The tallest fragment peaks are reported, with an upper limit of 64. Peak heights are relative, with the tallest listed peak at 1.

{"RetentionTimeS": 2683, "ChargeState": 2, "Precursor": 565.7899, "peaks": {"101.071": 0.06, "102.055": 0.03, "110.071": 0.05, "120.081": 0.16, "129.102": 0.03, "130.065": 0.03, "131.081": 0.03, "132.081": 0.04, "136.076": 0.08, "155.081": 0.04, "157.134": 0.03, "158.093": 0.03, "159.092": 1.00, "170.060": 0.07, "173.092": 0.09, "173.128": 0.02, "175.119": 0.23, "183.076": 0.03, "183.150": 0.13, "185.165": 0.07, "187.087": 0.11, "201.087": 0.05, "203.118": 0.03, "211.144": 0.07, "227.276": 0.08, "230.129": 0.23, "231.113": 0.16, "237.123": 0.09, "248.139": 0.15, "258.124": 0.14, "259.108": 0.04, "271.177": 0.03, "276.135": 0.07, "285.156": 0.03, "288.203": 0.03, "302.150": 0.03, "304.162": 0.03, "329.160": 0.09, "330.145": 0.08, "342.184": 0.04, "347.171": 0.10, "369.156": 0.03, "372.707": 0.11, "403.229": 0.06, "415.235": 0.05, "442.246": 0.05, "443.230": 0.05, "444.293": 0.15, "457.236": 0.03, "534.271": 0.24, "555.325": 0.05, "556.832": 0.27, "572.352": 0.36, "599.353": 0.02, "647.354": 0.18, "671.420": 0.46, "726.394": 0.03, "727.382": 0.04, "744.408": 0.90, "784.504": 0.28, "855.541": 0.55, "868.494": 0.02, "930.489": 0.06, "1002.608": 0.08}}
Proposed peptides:
- EAWPLMVER (0.99)
Modifications: none
Calculated monoisotopic mass: 1129.5590 Da
Mass error: +5.5 ppm
Cleavages seen: 7 of 8
Residues the ladder does not order: E1-A2
Peak assignments:
* 175.119 = y1+
* 304.162 = y2+
* 403.229 = y3+
* 534.271 = y4+
* 647.354 = y5+
* 744.408 = y6+
* 372.707 = y6++
* 930.489 = y7+
* 201.087 = b2+
* 158.093 = y1-NH3+
* 726.394 = y6-H2O+
* 727.382 = y6-NH3+
* 457.236 = y7-NH3++
* 183.076 = b2-H2O+
* 369.156 = b3-H2O+
* 102.055 = a1+
* 173.092 = a2+
* 342.184 = int(PLM)
* 159.092 = Imm-W

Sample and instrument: For digestion, trypsin was used. These are HCD spectra.